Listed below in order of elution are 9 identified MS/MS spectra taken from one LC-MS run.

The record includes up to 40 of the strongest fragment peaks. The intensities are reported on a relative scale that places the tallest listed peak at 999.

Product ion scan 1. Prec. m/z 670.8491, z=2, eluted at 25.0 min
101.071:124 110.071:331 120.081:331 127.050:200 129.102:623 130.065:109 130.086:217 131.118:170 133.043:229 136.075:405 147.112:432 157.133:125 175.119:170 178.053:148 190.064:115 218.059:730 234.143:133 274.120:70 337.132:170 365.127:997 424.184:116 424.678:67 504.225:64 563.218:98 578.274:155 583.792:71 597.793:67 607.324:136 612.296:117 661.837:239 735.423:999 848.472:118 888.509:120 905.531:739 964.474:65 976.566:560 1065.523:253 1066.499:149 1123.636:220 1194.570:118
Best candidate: C[Carbamidomethyl]GFAGLPRPTHK
Confidence in the match: 90%
Not ruled out: none
Bond coverage: 5 of 11
Protein match: Actin-like protein 7A (ACTL7A, Q9Y615)
Annotation: immonium H (110.07), immonium F (120.08), y1-H2O (129.10), y1-NH3 (130.09), a1 (133.04), y1 (147.11), a2 (190.06), b2 (218.06), a3 (337.13), b3 (365.13), b11^2 (597.79), parent-H2O^2 (661.84), y6 (735.42), y8-NH3 (888.51), y8 (905.53), y9 (976.57), y10 (1123.64), b11 (1194.57)

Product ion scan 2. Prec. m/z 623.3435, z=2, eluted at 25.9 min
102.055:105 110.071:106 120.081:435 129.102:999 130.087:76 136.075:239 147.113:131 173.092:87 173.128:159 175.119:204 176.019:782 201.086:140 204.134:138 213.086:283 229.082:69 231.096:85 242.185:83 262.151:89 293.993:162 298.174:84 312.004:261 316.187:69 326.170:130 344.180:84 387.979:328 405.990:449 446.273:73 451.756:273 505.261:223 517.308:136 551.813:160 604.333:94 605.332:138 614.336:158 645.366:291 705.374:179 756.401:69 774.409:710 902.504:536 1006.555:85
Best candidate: [Acetyl]-TSIKEQAAISR
Confidence in the match: 99%
Not ruled out: none
Bond coverage: 9 of 10
Protein match: Armadillo-like helical domain containing protein 1 (ARMH1, Q6PIY5)
Annotation: immonium E (102.06), y1 (175.12), b2-H2O (213.09), b2 (231.10), y2 (262.15), a3 (316.19), b3-H2O (326.17), b3 (344.18), y4 (446.27), y8^2 (451.76), y5 (517.31), y10^2 (551.81), parent-H2O^2 (614.34), y6 (645.37), y7-H2O (756.40), y7 (774.41), y8 (902.50)

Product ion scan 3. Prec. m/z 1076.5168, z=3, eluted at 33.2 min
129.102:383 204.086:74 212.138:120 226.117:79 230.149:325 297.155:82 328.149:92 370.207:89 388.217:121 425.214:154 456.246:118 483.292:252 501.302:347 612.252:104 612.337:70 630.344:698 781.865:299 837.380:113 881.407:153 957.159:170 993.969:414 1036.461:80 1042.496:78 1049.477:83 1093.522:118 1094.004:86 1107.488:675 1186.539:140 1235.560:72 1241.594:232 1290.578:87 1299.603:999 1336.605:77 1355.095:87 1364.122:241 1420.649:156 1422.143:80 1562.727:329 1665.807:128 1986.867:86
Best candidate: SATKLEPEGEAQPQAQPETKPEGTAMQMSR
Confidence in the match: 90%
Not ruled out: none
Bond coverage: 9 of 29
Protein match: Testis-specific serine/threonine-protein kinase 1 (TSSK1B, Q9BXA7)
Annotation: int TK-H2O (212.14), int QP (226.12), int TK (230.15), int AQP (297.16), int PET (328.15), b4-H2O (370.21), b4 (388.22), int AQPQ (425.21), int PETK (456.25), b5-H2O (483.29), b5 (501.30), b6-H2O (612.34), b6 (630.34), y14^2 (781.87), y15-NH3^2 (837.38), y8 (881.41), y18^2 (993.97), b10 (1042.50), y19-NH3^2 (1049.48), y20^2 (1093.52), y10 (1107.49), y22^2 (1186.54), b12 (1241.59), y24-H2O^2 (1290.58), y24^2 (1299.60), y25-H2O^2 (1355.10), y25^2 (1364.12), y26^2 (1420.65), y14 (1562.73), b16 (1665.81)

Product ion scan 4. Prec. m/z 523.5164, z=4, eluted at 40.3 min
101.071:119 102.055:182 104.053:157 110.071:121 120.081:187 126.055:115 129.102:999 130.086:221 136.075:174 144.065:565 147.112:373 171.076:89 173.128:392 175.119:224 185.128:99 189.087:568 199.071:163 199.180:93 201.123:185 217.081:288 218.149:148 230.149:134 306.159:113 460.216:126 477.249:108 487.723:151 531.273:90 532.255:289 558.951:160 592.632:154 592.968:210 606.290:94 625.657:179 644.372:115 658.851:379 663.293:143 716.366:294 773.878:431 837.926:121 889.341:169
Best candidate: DTVTKDN[Deamidated]GIRPSSLEQMAK
Confidence in the match: 99%
Not ruled out: none
Bond coverage: 10 of 18
Protein match: Trifunctional enzyme subunit beta, mitochondrial (HADHB, P55084)
Annotation: immonium Q (101.07), immonium E (102.06), immonium M (104.05), y1-H2O (129.10), y1-NH3 (130.09), y1 (147.11), a2 (189.09), b2-H2O (199.07), y2-NH3 (201.12), b2 (217.08), y2 (218.15), int TK (230.15), y4-NH3 (460.22), y4 (477.25), y15^3 (558.95), y16^3 (592.63), y16^3 M+1 (592.97), y5 (606.29), y17^3 (625.66), y12^2 (658.85), y13^2 (716.37), y14^2 (773.88), y15^2 (837.93)

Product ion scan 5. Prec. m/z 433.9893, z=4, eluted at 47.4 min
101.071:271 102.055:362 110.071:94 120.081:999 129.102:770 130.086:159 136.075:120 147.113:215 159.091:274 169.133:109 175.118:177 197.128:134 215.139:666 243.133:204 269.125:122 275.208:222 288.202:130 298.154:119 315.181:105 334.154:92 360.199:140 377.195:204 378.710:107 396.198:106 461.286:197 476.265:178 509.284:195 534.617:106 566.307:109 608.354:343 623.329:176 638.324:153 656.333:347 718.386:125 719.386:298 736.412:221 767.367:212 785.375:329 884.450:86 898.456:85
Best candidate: LEQRLEEVQFWKK
Confidence in the match: 99%
Not ruled out: none
Bond coverage: 7 of 12
Protein match: Tektin-1 (TEKT1, Q969V4)
Annotation: immonium Q (101.07), immonium E (102.06), immonium F (120.08), y1-H2O (129.10), y1-NH3 (130.09), y1 (147.11), immonium W (159.09), a2 (215.14), b2 (243.13), y2 (275.21), int WK (315.18), int FW (334.15), y5-NH3^2 (360.20), y3 (461.29), b4-H2O (509.28), y4 (608.35), y5-NH3 (719.39), y5 (736.41), b7 (898.46)

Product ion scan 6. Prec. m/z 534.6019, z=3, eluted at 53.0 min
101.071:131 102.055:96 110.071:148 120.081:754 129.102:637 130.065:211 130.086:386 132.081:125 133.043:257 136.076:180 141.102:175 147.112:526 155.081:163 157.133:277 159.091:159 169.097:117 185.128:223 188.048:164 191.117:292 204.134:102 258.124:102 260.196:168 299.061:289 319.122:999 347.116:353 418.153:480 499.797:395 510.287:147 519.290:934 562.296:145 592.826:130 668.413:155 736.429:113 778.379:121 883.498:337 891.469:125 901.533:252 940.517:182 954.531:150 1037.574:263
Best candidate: C[Carbamidomethyl]WAFPGSQGHTLIK
Confidence in the match: 99%
Not ruled out: none
Bond coverage: 8 of 13
Protein match: SUN domain-containing protein 3 (SUN3, Q8TAQ9)
Annotation: immonium Q (101.07), immonium H (110.07), immonium F (120.08), y1-H2O (129.10), y1-NH3 (130.09), a1 (133.04), y1 (147.11), int PG (155.08), immonium W (159.09), int WA (258.12), y2 (260.20), a2 (319.12), b2 (347.12), b3 (418.15), y10-H2O^2 (510.29), y10^2 (519.29), y11^2 (592.83), y6 (668.41), y8 (883.50), y9 (940.52), y10 (1037.57)

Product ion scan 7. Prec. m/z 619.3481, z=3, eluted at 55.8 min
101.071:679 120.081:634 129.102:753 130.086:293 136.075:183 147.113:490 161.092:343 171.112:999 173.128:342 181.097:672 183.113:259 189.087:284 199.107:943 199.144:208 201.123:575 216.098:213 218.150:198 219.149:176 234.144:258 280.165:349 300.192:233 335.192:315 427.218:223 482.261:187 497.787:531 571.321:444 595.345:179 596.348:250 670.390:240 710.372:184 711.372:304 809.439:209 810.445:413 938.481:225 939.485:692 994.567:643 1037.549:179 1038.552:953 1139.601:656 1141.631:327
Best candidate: TSQSLVVFPSHLLGKDK
Confidence in the match: 90%
Not ruled out: none
Bond coverage: 5 of 16
Protein match: Testis-expressed protein 44 (TEX44, Q53QW1)
Annotation: immonium Q (101.07), immonium F (120.08), y1-H2O (129.10), y1-NH3 (130.09), y1 (147.11), a2 (161.09), b2 (189.09), int SLV (300.19), y9^2 (497.79), y10^2 (571.32), y12^2 (670.39), y9 (994.57), y10 (1141.63)

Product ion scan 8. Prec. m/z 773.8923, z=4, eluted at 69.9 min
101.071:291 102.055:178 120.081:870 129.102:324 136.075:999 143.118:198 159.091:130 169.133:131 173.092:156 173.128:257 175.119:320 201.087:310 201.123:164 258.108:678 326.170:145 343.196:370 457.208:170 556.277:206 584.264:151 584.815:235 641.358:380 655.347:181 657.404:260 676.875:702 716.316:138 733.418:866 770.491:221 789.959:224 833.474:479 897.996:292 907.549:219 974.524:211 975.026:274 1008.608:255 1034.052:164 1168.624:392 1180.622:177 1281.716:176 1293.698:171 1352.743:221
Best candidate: ESKEQNFYGSQESIIALC[Carbamidomethyl]THLQQLIR
Confidence in the match: 99%
Not ruled out: none
Bond coverage: 14 of 25
Protein match: Damage-control phosphatase ARMT1 (ARMT1, Q9H993)
Annotation: immonium Q (101.07), a1 (102.06), immonium F (120.08), immonium Y (136.08), b3^2 (173.09), int SI-CO (173.13), y1 (175.12), int SI (201.12), int EQ (258.11), b5-H2O (584.26), y9^2 (584.82), y10^2 (641.36), y5 (657.40), y11^2 (676.88), b6 (716.32), y12^2 (733.42), y6 (770.49), y13^2 (789.96), y14^2 (833.47), y15^2 (898.00), y7 (907.55), y18^2 (1034.05), y9 (1168.62), y10 (1281.72), y11 (1352.74)

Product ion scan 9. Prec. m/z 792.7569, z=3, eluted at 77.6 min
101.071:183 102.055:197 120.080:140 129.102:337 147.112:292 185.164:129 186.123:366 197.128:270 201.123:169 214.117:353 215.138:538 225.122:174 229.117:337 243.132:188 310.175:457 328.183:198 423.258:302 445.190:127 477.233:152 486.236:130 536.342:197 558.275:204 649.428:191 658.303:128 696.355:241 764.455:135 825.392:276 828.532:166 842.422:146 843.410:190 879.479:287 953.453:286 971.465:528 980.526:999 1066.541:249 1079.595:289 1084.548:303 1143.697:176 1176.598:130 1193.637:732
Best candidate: ELDDKLEQLVNVTDDLLIYK
Confidence in the match: 99%
Not ruled out: none
Bond coverage: 14 of 19
Protein match: Tektin-1 (TEKT1, Q969V4)
Annotation: immonium Q (101.07), a1 (102.06), y1-H2O (129.10), y1 (147.11), int VN-CO (186.12), int VT (201.12), int VN (214.12), a2 (215.14), b2-H2O (225.12), int LD (229.12), b2 (243.13), y2 (310.18), y3 (423.26), int TDDL (445.19), b8-H2O^2 (477.23), b8^2 (486.24), y4 (536.34), y5 (649.43), b6-H2O (696.36), y6 (764.46), b7-H2O (825.39), b7 (843.41), y7 (879.48), b8-H2O (953.45), b8 (971.47), y8 (980.53), b9-H2O (1066.54), y9 (1079.60), b9 (1084.55), y10 (1193.64)

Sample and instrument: Origin (species): Homo sapiens. Digestion protease: trypsin. These are HCD spectra.